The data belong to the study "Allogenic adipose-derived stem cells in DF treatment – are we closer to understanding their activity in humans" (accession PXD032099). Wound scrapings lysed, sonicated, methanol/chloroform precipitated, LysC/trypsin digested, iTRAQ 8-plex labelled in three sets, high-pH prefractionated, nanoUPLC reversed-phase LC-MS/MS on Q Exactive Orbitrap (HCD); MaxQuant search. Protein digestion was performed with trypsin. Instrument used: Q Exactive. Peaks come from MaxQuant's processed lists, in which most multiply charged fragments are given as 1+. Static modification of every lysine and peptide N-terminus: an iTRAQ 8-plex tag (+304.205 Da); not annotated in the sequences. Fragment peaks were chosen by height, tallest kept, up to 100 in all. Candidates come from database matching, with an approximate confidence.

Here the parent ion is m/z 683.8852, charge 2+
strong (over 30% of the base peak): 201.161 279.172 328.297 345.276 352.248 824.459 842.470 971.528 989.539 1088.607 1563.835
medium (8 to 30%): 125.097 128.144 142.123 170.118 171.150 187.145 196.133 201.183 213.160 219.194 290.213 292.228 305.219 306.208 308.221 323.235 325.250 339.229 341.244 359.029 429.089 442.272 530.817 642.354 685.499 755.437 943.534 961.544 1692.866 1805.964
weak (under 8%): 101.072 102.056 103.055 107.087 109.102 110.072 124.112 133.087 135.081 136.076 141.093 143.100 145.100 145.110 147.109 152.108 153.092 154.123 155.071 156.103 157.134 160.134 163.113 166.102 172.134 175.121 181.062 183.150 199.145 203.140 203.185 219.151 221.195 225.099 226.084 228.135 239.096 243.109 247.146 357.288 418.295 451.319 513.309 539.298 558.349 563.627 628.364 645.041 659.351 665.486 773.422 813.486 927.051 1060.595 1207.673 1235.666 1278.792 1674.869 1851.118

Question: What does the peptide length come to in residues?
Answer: It contains 9 residues.

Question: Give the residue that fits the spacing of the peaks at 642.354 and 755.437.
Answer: The gap equals 113.083 and corresponds to leucine or isoleucine (L/I), which has a residue mass of 113.084.

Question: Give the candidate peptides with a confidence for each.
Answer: HAELSFVFL
Reliability: 0.99

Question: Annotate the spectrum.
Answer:
102.056: imm(E)
110.072: imm(H)
279.172: y2
442.272: b1
513.309: b2
642.354: b3
755.437: b4
824.459: b5-H2O
842.470: b5
961.544: a6
971.528: b6-H2O
989.539: b6
1088.607: b7
1207.673: a8
1235.666: b8

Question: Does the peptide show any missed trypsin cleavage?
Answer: None present.